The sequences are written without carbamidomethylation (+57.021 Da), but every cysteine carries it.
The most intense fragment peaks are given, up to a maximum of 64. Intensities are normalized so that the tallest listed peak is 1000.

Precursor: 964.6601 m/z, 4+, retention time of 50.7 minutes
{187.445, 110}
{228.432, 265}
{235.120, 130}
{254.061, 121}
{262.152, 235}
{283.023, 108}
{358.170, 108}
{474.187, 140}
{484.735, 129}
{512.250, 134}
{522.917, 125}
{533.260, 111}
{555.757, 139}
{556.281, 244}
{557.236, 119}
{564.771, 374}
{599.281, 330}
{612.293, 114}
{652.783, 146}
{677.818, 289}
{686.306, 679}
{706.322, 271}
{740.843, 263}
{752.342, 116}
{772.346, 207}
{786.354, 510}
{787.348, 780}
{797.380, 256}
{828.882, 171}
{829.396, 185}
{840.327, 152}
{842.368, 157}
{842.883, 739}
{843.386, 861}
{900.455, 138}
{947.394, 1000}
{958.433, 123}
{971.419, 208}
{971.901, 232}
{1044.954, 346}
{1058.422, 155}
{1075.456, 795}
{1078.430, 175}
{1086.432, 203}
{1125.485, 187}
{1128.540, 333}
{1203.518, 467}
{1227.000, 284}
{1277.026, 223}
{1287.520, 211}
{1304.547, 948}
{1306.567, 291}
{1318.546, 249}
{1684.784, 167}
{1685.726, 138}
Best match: PHHFHLSASNPEGCLPCFCM(ox)GVTQQCTSSSYSR (0.90); or PHHFHLSASNPEGCLP(ox)CFCMGVTQQCTSSSYSR (0.10)
PTMs: oxidation on M20 | Elemental formula: C160H239N49O53S5 | Share of listed intensity explained: 71% | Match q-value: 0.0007 | Protein match: Heparan sulfate proteoglycan 2 (Hspg2, F1LTJ5) | Protein's organism: Rattus norvegicus | Residues whose order the peaks leave open: P1-H2, H3-N10, P11-E12, P16-C17, C19-G21, S30-Y31, S32-R33
Fragment assignments for the leading candidate:
947.394,y8
1304.547,y11
843.386,b15^2+ iso1
1075.456,y9
787.348,y7
842.883,b15^2+
686.306,y6
786.354,b14^2+
1203.518,y10
564.771,b10^2+
1044.954,b18^2+
1128.540,b10
599.281,y5
677.818,b12^2+
1227.000,b21^2+
706.322,b13^2+
1318.546,b23-NH3^2+
262.152,y2
1287.520,y11-NH3
971.419,b17^2+
1086.432,y18^2+
1684.784,b15
1058.422,y9-NH3
652.783,y11^2+
555.757,b10-H2O^2+
512.250,y4
235.120,b2
557.236,int(PEGCL)
358.170,int(TQQ)

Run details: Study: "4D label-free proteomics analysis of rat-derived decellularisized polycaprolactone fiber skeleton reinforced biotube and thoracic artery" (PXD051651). The material is from Rattus norvegicus. Conditions of this sample: material: decellularized polycaprolactone fiber reinforced biotube. Digested with trypsin. Recorded with HCD fragmentation (instrument: Orbitrap Fusion).